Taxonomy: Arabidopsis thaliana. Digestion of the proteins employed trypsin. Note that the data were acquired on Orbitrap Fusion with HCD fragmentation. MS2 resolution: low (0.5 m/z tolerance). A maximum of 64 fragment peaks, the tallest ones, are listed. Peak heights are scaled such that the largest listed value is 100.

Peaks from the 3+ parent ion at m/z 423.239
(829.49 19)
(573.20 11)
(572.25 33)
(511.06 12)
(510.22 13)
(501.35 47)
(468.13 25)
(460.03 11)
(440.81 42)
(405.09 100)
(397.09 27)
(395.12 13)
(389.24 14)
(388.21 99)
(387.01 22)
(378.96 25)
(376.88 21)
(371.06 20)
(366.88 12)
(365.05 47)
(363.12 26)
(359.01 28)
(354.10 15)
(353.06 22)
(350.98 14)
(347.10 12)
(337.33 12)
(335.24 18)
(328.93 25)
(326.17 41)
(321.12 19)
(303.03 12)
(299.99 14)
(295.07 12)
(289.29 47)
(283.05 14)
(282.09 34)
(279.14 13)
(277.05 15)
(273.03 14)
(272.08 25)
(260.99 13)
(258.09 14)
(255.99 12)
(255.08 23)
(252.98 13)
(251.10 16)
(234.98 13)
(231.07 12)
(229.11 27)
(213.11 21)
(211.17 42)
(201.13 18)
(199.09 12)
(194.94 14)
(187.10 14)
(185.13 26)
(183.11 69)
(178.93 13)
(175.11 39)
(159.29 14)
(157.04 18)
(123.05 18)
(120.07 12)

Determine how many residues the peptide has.
Peptide length = 12 residues.

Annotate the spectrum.
y1	175.11
y2	289.29
y3	388.21
y4	501.35
y5	572.25
y8	829.49
b2	229.11
b3	326.17
b5	510.22
b9^2+	440.81
b6-H2O^2+	282.09
a2	201.13
y3 isotope	389.24
y5 isotope	573.20

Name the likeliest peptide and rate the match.
  IDPLAADALVNR	99%

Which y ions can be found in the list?
y1, y2, y3, y4, y5 and y8.